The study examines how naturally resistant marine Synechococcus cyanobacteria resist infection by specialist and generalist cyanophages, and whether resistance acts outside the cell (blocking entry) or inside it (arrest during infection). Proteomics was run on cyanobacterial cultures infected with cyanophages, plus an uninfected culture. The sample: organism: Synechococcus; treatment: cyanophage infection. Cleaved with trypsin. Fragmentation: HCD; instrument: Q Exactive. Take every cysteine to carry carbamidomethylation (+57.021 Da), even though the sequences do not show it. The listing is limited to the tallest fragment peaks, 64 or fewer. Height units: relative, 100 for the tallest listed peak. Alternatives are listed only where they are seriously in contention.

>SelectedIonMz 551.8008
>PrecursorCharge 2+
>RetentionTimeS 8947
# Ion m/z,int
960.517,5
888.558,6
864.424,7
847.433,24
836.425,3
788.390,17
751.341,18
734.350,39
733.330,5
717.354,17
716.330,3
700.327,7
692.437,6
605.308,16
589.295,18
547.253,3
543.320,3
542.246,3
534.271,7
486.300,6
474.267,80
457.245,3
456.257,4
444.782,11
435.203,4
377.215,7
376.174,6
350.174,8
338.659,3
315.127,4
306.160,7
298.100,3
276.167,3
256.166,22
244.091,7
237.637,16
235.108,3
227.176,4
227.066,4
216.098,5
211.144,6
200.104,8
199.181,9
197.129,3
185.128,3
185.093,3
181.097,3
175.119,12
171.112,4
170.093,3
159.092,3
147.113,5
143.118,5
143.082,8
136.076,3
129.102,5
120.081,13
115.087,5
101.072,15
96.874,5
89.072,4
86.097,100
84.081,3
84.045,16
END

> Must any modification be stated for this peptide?
Nope.

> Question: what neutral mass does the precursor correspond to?
Applying (m/z − 1.00728) × 2 yields 1101.587 Da.

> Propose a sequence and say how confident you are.
AALLEAVEMR
Chance of being right: 0.99

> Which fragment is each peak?
* 84.045 = immonium E-H2O
* 86.097 = immonium L/I
* 115.087 = a2
* 143.082 = b2
* 175.119 = y1
* 256.166 = b3
* 306.160 = y2
* 435.203 = y3
* 534.271 = y4
* 605.308 = y5
* 734.350 = y6
* 847.433 = y7
* 960.517 = y8
Further peaks fit a co-eluting peptide: FPSFSQGLAQDPTTR, 3+, precursor 551.27. Ions: y2 276.167, y3 377.215, y4 474.267, y5 589.295, y6 717.354, b7 751.341, y7 788.390, b8 864.424